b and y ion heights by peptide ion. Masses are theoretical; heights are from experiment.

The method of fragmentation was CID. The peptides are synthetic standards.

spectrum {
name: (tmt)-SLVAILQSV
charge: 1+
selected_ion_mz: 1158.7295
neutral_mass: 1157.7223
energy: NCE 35
430.286 14.0% <b2>
529.355 32.0% <b3>
600.392 66.0% <b4>
713.476 100.0% <b5>
729.451 1.0% <y7>
826.560 87.0% <b6>
842.535 3.0% <y8>
954.619 98.0% <b7>
1041.651 77.0% <b8>
}

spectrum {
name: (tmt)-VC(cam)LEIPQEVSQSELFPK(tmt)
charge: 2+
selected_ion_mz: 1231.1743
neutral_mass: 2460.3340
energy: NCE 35
376.276 3.0% <y1>
473.328 50.0% <y2>
489.269 11.0% <b2>
602.353 14.0% <b3>
620.397 13.0% <y3>
731.396 91.0% <b4>
733.481 9.0% <y4>
844.480 100.0% <b5>
862.524 4.0% <y5>
941.533 1.0% <b6>
949.556 11.0% <y6>
1069.591 5.0% <b7>
1077.614 3.0% <y7>
1164.646 18.0% <y8>
1198.634 12.0% <b8>
1263.715 7.0% <y9>
1297.702 15.0% <b9>
1384.734 4.0% <b10>
1392.757 3.0% <y10>
1512.793 5.0% <b11>
1520.816 2.0% <y11>
1599.825 7.0% <b12>
1617.869 80.0% <y12>
1728.868 8.0% <b13>
1730.953 10.0% <y13>
1841.952 13.0% <b14>
1859.995 2.0% <y14>
1973.079 2.0% <y15>
1989.020 25.0% <b15>
}

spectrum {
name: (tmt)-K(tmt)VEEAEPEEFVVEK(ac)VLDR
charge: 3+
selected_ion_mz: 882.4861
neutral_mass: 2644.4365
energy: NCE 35
290.146 3.0% <y2>
294.218 2.0% <b1^2+>
343.752 3.0% <b2^2+>
403.230 5.0% <y3>
408.273 15.0% <b3^2+>
450.761 1.0% <y7^2+>
472.794 39.0% <b4^2+>
502.298 8.0% <y4>
508.313 24.0% <b5^2+>
572.834 88.0% <b6^2+>
573.830 50.0% <y9^2+>
587.428 7.0% <b1>
621.361 14.0% <b7^2+>
672.404 29.0% <y5>
685.882 28.0% <b8^2+>
686.497 21.0% <b2>
750.403 100.0% <b9^2+>
751.398 32.0% <y12^2+>
801.446 41.0% <y6>
815.539 8.0% <b3>
823.938 88.0% <b10^2+>
851.438 5.0% <y14^2+>
873.472 8.0% <b11^2+>
900.515 58.0% <y7>
915.960 2.0% <y15^2+>
923.006 24.0% <b12^2+>
944.582 11.0% <b4>
987.527 26.0% <b13^2+>
999.583 40.0% <y8>
1015.619 16.0% <b5>
1072.580 18.0% <b14^2+>
1122.114 15.0% <b15^2+>
1144.661 81.0% <b6>
1146.652 39.0% <y9>
1178.656 12.0% <b16^2+>
1236.170 31.0% <b17^2+>
1275.694 17.0% <y10>
1370.757 3.0% <b8>
1404.737 7.0% <y11>
1499.799 3.0% <b9>
1501.790 40.0% <y12>
1630.832 3.0% <y13>
1646.868 1.0% <b10>
1701.869 3.0% <y14>
1745.936 2.0% <b11>
1830.912 1.0% <y15>
}